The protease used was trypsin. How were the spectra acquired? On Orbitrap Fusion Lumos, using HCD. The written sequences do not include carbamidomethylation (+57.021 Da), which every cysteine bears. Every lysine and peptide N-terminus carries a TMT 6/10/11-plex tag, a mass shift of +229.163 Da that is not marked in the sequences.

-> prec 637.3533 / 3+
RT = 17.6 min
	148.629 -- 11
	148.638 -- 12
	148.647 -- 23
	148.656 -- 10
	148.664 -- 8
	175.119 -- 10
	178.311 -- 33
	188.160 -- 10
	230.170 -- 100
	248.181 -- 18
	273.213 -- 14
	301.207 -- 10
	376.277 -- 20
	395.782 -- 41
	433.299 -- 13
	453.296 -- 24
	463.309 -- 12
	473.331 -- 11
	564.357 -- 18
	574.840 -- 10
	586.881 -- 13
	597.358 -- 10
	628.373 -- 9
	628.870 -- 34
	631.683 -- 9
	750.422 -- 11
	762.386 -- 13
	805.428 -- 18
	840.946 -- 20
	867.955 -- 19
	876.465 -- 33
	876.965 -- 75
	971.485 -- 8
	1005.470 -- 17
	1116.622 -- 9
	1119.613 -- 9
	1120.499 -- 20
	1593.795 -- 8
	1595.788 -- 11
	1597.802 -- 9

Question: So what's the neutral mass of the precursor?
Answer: 1909.038 Da, i.e. (m/z − 1.00728) × 3.

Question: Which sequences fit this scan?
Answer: {"AGSSTEQDDKGK": 0.99}

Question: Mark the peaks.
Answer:
ion	m/z
y1+	376.277
y2+	433.299
y3++	395.782
y4++	453.296
y6++	574.840
y11++	805.428
b1+	301.207
b6+	762.386
b8+	1005.470
b9+	1120.499
a1+	273.213
p-NH3+++	631.683
whole tag	230.170

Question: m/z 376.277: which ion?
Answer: Peak at m/z 376.277, assigned y1+: the last residue (K), charge 1+.

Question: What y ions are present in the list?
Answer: y1, y2, y3, y4, y6 and y11.

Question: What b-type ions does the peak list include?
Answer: b1, b6, b8 and b9.